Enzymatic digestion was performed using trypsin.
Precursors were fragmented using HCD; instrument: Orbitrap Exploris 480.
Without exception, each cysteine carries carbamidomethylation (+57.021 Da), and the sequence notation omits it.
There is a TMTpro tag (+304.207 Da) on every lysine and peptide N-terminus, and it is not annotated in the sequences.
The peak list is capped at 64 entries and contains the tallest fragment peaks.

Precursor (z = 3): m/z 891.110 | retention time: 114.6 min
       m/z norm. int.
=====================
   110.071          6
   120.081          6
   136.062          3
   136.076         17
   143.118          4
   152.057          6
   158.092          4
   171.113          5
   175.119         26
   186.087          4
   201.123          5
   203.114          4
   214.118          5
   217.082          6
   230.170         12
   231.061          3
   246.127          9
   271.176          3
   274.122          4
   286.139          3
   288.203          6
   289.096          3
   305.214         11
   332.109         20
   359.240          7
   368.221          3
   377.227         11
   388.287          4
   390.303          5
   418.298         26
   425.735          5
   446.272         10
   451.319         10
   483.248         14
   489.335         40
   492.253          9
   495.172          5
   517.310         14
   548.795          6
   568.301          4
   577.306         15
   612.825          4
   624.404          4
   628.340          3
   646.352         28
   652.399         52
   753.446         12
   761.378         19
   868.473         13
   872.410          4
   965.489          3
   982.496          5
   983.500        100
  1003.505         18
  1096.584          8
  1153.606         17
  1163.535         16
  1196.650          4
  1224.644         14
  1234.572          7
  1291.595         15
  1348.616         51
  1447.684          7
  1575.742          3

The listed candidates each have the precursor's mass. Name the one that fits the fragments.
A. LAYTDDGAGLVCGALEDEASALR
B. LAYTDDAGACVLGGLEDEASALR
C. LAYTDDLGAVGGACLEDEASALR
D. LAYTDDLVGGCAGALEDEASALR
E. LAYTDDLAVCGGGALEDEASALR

Candidate C: LAYTDDLGAVGGACLEDEASALR. Matched fragment ions of the b and y series: 15 for A, 14 for B, 23 for C, 16 for D and 16 for E.

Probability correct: 99%
Peak labels: 136.076 Imm-Y, 143.118 internal LG-28, 158.092 y1-17, 171.113 internal LG, 175.119 y1, 186.087 internal GGA, 214.118 internal VGG, 217.082 internal TD, 231.061 internal DD, 246.127 internal CL-28, 271.176 y2-17, 274.122 internal CL, 286.139 internal DLG, 288.203 y2, 289.096 internal GAC, 305.214 cleaved tag, 332.109 internal TDD, 359.240 y3, 390.303 a1, 418.298 b1, 446.272 y4, 489.335 b2, 495.172 internal YTDD, 517.310 y5, 624.404 a3, 628.340 y6-18, 646.352 y6, 652.399 b3, 753.446 b4, 761.378 y7, 868.473 b5, 872.410 y8-18, 965.489 b6-18, 983.500 b6, 1003.505 y9, 1096.584 b7, 1153.606 b8, 1163.535 y10, 1196.650 a9, 1224.644 b9, 1234.572 y11, 1291.595 y12, 1348.616 y13, 1447.684 y14, 1575.742 y16